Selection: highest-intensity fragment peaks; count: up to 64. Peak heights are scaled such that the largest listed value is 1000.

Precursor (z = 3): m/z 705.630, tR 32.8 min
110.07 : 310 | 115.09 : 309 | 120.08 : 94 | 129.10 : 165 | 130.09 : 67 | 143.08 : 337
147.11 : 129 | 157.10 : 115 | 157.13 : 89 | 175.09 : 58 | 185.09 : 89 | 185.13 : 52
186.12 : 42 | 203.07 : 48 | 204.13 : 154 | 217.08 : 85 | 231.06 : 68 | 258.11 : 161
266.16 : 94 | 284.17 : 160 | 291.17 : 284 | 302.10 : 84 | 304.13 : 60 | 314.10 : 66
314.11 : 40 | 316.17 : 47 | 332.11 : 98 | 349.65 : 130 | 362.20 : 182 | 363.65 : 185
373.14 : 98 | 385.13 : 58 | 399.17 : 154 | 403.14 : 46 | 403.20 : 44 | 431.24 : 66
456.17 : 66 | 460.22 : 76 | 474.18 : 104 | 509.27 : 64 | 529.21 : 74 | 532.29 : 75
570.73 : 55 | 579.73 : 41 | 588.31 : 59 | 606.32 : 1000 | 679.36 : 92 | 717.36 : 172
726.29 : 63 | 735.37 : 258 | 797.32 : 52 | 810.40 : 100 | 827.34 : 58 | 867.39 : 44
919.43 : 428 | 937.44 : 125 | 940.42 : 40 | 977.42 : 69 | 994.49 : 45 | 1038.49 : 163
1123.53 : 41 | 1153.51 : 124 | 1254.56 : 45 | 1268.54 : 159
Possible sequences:
#1 PSQM[Oxidation]EHAMETM[Oxidation]MFTFHK - strong, 90%
#2 PSQM[Oxidation]EHAM[Oxidation]ETMMFTFHK - very weak, 5%
The site of the modification is ambiguous.
Matched intensity: 29%
Bonds covered: 11 of 16
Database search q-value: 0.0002
Protein: Protein S100-A10 (S100A10, P60903)
Ions assigned under the best match:
m/z 110.07: imm(H)
m/z 120.08: imm(F)
m/z 129.10: y1-H2O
m/z 130.09: y1-NH3
m/z 147.11: y1
m/z 157.10: a2
m/z 185.09: b2
m/z 266.16: y2-H2O
m/z 284.17: y2
m/z 363.65: b6^2
m/z 399.17: b7^2
m/z 431.24: y3
m/z 456.17: b8-NH3^2
m/z 529.21: b9^2
m/z 532.29: y4
m/z 570.73: b10-H2O^2
m/z 579.73: b10^2
m/z 679.36: y5
m/z 726.29: b6
m/z 797.32: b7
m/z 810.40: y6
m/z 1123.53: y9-CH4SO
m/z 1254.56: y10-CH4SO

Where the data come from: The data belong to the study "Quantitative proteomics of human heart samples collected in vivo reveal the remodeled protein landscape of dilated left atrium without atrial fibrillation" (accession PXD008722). Sample organism: Homo sapiens. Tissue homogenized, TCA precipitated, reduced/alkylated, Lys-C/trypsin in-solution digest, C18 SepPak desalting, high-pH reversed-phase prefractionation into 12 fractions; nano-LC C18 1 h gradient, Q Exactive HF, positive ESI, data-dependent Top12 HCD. The sample: material: right atrium biopsy; clinical group: mitral valve regurgitation; fraction: 11. The peptides result from digestion with trypsin. Precursors were fragmented using HCD.